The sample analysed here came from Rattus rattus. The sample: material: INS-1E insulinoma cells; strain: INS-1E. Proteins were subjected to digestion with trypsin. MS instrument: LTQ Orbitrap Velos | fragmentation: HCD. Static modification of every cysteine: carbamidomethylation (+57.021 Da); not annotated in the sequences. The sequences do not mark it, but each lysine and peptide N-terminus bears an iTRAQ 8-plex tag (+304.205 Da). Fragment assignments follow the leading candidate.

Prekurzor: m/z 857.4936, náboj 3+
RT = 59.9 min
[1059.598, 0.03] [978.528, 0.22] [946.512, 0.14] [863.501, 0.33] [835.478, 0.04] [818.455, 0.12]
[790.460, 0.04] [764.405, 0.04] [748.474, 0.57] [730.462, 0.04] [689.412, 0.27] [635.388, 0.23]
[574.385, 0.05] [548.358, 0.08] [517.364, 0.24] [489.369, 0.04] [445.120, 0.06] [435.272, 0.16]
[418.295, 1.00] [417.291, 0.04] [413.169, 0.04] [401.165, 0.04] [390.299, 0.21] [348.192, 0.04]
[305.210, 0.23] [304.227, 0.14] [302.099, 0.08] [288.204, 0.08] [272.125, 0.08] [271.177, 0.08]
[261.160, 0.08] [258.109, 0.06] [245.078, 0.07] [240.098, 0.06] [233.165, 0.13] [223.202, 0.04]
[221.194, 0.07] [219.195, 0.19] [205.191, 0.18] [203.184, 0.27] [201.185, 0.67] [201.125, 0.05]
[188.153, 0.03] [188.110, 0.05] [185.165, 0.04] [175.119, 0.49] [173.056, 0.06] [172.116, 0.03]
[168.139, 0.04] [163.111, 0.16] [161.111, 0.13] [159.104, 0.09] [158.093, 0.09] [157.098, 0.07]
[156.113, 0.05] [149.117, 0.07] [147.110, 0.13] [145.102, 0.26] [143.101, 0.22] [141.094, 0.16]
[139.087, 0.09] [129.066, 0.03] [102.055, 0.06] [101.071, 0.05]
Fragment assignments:
101.071: Imm-Q
102.055: Imm-E
157.098: int(VG)
158.093: y1-NH3
173.056: int(GD)
175.119: y1
201.125: int(IS)
233.165: int(IF-CO)
240.098: int(EQ-H2O)
245.078: int(DE)
258.109: int(EQ)
261.160: int(IF)
271.177: y2-NH3
272.125: int(VGD)
288.204: y2
302.099: int(GDE)
305.210: tag ion
348.192: int(SIF)
390.299: a1
401.165: int(VGDE)
418.295: b1
435.272: y3
489.369: a2
517.364: b2
548.358: y4
574.385: b3
635.388: y5
689.412: b4
730.462: y6-H2O
748.474: y6
764.405: int(TKDD)
790.460: a5
818.455: b5
863.501: y7
946.512: b6
978.528: y8
1059.598: b7
Peptide call: IVGDEQLTKDDISIFLR
Est. probability: 0.99
PTMs: only the fixed ones
Precursor error: +0.5 ppm
Intensity explained: 63%
Bond coverage: 15 of 16
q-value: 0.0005
Source protein: Ataxin-10 (Atxn10, Q9ER24)
Measured neutral mass: 2569.459 Da
Order not fixed by the main ion series: T8-K9